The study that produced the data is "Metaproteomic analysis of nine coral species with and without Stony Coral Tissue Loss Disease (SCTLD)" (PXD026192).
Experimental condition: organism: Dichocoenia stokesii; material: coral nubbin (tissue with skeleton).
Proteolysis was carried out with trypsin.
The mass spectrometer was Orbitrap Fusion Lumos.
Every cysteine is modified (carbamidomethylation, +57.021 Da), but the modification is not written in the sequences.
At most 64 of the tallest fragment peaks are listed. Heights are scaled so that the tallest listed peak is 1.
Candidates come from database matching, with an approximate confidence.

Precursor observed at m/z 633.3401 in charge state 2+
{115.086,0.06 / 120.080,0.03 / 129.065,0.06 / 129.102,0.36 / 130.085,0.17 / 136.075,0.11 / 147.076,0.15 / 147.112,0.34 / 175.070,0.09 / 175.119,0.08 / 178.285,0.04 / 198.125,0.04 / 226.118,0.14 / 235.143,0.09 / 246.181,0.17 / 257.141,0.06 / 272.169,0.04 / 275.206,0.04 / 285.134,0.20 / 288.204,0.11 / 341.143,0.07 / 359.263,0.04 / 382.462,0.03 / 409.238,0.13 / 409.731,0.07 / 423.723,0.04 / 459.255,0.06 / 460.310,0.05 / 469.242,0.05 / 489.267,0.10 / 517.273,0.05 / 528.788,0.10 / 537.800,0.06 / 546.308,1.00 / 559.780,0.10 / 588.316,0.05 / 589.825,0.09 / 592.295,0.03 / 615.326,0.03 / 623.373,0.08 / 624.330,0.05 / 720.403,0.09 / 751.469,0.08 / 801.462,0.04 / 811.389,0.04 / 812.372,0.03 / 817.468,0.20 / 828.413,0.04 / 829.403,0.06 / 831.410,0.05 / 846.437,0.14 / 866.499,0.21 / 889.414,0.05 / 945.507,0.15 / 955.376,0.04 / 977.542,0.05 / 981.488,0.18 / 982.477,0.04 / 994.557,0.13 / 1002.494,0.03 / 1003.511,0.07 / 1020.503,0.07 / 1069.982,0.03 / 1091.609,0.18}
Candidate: SSPQDKYTLVK (firm, 99%)
PTMs: none
Molecular formula: C56H92N14O19
Theoretical neutral mass: 1264.6663 Da
Error: -0.5 ppm
Matched intensity: 59%
Cleavages seen: 10 of 10
Measured neutral mass: 1264.666 Da
Assignments: 129.10 y1-H2O+; 130.09 y1-NH3+; 136.08 Imm-Y; 147.08 a2+; 147.11 y1+; 175.07 b2+; 198.13 int PQ-CO; 226.12 int PQ; 246.18 y2+; 341.14 int PQD; 359.26 y3+; 460.31 y4+; 469.24 int PQDK; 489.27 y8-NH3++; 537.80 y9-NH3++; 546.31 y9++; 589.83 y10++; 623.37 y5+; 624.33 prec-H2O++; 751.47 y6+; 866.50 y7+; 889.41 b8-H2O+; 977.54 y8-NH3+; 994.56 y8+; 1002.49 b9-H2O+; 1020.50 b9+; 1091.61 y9+